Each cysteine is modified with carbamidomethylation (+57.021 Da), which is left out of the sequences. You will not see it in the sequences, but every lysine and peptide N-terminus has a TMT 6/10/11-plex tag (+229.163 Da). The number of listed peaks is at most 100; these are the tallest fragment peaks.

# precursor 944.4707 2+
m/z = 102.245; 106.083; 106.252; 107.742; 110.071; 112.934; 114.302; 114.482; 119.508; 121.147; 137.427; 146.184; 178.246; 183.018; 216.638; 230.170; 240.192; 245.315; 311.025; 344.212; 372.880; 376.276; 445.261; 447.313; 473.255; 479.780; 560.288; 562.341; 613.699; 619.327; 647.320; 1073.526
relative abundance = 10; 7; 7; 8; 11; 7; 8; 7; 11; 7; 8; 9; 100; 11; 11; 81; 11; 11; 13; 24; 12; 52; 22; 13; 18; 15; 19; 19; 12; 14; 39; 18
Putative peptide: NESSPAPPDSDADK [almost certain]
Mods: only the fixed ones
Chemical formula: C73[13C]8H128N18[15N]2O31
Monoisotopic mass: 1886.9263 Da
Precursor mass error: +0.3 ppm
Bonds covered: 7 of 13
Protein's organism: Homo sapiens
Precursor neutral mass: 1886.927 Da
Fragment matches:
intact tag	230.17
y1	376.28
b4	647.32
b1	344.21
a2	445.26
b3	560.29
y3	562.34
b2	473.26
y8	1073.53
a4	619.33

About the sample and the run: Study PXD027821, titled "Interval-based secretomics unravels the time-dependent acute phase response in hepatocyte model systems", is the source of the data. Biological source: Homo sapiens. Proteolysis was carried out with trypsin. Mass spectrometer used: Q Exactive.